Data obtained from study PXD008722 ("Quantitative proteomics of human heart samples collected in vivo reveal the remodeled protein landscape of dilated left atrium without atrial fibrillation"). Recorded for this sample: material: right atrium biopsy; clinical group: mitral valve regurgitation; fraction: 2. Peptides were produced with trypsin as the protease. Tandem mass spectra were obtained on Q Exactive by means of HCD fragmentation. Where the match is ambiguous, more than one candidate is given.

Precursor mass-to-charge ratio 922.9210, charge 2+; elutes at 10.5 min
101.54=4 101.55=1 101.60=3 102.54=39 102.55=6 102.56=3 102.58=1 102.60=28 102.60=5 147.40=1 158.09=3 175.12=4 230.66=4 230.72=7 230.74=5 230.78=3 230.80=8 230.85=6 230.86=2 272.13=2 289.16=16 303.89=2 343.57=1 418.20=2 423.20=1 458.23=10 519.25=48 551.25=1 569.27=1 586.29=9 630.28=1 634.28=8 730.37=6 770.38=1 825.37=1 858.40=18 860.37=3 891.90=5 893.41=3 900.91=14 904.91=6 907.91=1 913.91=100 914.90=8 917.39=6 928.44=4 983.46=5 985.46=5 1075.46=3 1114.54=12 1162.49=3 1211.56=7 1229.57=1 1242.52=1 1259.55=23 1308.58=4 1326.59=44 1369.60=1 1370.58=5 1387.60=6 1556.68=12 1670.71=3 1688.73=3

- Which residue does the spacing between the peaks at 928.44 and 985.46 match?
  The peaks are 57.02 apart, matching glycine (G) with residue mass 57.02.

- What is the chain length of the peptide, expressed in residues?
  18 amino acid residues.

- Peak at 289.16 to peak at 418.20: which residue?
  Gap of 129.04 observed, consistent with residue mass 129.04 for glutamate (E).

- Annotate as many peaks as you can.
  [(175.12, "y1"), (289.16, "y3"), (418.20, "y4"), (519.25, "y5"), (634.28, "y6"), (860.37, "y8"), (917.39, "y9"), (1075.46, "y11"), (1162.49, "y12"), (1259.55, "y13"), (630.28, "y13(2+)"), (1387.60, "y14"), (858.40, "y17(2+)"), (458.23, "b4"), (586.29, "b5"), (770.38, "b7"), (928.44, "b9"), (985.46, "b10"), (1211.56, "b12"), (1326.59, "b13"), (1556.68, "b15"), (1670.71, "b17"), (158.09, "y1-17"), (272.13, "y3-17"), (1242.52, "y13-17"), (1369.60, "y14-18"), (1370.58, "y14-17"), (569.27, "b5-17"), (1308.58, "b13-18"), (913.91, "p-18(2+)")]

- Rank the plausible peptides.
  {"EATRQPSGTGPEDTEGGR": "99%"}

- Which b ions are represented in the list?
  b4, b5, b7, b9, b10, b12, b13, b15 and b17.